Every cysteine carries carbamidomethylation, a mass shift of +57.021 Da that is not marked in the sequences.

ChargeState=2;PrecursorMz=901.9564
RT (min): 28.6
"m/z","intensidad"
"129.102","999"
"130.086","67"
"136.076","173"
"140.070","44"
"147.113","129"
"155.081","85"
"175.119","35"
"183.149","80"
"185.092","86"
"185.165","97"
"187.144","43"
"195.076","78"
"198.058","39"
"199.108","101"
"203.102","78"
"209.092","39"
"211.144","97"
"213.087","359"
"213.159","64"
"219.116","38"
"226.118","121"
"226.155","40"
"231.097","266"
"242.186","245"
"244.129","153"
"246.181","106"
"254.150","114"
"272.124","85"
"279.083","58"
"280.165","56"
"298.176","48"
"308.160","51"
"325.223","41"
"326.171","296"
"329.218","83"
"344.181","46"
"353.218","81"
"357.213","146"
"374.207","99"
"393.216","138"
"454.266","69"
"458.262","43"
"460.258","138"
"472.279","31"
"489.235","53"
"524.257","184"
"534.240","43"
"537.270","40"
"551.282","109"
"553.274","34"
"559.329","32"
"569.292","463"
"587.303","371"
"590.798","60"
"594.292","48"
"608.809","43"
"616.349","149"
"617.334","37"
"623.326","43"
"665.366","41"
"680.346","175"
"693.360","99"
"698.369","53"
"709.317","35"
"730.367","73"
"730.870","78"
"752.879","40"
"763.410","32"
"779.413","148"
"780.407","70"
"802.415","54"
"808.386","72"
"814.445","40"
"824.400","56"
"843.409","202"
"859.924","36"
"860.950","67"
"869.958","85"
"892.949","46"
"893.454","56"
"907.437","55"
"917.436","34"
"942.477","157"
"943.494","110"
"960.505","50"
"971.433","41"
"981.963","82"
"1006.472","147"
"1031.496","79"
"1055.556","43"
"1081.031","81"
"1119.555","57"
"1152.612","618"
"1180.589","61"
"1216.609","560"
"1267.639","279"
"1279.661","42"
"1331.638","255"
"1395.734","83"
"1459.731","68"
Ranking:
* ETIKDPLYYGVMM[+15.9949]VK: very likely, 95%
Molecular formula: C82H131N17O24S2
Calculated mass: 1801.8994 Da
Mass error: -0.7 ppm
Protein: Phosphate acetyltransferase (pta, O52593)
Protein positions: 98-112
Observed mass: 1801.898 Da
What each peak is: 129.102 [y1-18], 1152.612 [y10-64], 1216.609 [y10], 569.292 [b5-18], 587.303 [b5], 213.087 [b2-18], 326.171 [b3-18], 1267.639 [y11-64], 231.097 [b2], 1331.638 [y11], 242.186 [int IK], 843.409 [y7], 524.257 [y4], 680.346 [y6], 136.076 [imm(Y)], 942.477 [y8-64], 244.129 [int KD], 616.349 [y6-64], 779.413 [y7-64], 1006.472 [y8], 357.213 [int IKD], 393.216 [y3], 460.258 [y4-64], 147.113 [y1], 246.181 [y2], 693.360 [int PLYYGV], 374.207 [int PLY], 211.144 [int PL], 869.958 [prec-64^2+], 1395.734 [y12-64], 329.218 [y3-64], 183.149 [int PL-28], 203.102 [a2], 730.870 [y12^2+ iso1], 730.367 [y12^2+], 780.407 [b7-17], 454.266 [b4-18], 1459.731 [y12], 130.086 [y1-17], 1180.589 [b10], 590.798 [b10^2+], 279.083 [int MM[+15.9949]], 1119.555 [y9], 893.454 [prec-18^2+ iso1], 489.235 [int DPLY], 698.369 [y12-64^2+], 960.505 [b8], 594.292 [int PLYYG], 892.949 [prec-18^2+], 344.181 [b3], 608.809 [y10^2+], 458.262 [int TIKD], 623.326 [y5], 1055.556 [y9-64], 1279.661 [b11], 537.270 [int PLYY], 559.329 [y5-64], 472.279 [b4]

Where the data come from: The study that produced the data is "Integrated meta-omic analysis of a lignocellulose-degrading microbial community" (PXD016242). Sample details: organism: SEM1b microbial consortium (Ruminiclostridium thermocellum, Coprothermobacter proteolyticus, Methanothermobacter thermautotrophicus and others); material: cells from culture; medium: spruce cellulose medium; time: 13 h. Digested with trypsin. Instrument: Q Exactive; fragmentation: HCD.